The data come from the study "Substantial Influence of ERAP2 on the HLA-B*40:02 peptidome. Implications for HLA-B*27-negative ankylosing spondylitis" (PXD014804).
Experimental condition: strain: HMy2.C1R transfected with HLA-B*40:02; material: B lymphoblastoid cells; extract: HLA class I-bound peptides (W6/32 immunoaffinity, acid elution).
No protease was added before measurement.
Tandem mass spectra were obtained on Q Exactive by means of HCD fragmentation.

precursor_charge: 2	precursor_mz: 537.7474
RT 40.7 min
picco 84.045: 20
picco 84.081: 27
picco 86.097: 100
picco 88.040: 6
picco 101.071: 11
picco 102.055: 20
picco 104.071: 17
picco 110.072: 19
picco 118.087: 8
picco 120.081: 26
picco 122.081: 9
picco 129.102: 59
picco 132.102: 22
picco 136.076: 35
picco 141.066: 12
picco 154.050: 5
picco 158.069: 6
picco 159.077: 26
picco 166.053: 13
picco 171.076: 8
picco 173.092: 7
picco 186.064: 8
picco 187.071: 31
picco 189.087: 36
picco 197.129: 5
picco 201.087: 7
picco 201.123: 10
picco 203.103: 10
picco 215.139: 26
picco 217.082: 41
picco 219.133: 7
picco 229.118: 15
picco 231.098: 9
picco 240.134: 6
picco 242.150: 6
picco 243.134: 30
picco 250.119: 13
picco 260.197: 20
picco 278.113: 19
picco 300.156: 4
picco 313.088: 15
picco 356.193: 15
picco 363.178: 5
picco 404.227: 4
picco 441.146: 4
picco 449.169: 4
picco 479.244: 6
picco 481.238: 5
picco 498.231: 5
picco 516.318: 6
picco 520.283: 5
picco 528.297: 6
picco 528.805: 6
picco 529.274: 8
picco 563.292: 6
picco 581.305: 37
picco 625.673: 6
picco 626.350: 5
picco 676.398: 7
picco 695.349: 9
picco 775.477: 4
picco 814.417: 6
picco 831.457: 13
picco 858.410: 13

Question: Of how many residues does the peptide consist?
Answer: It has 9 residues.

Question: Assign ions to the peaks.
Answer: 84.045 = imm E-H2O, 86.097 = imm L/I, 101.071 = imm Q, 102.055 = imm E, 110.072 = imm H, 132.102 = y1, 136.076 = imm Y, 189.087 = a2, 201.123 = y2-H2O, 217.082 = b2, 219.133 = y2, 356.193 = y3, 363.178 = internal-PQH, 563.292 = y5-H2O, 581.305 = y5, 695.349 = y6, 858.410 = y7

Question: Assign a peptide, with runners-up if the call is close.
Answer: SEYNPQHSL (prob. 99%)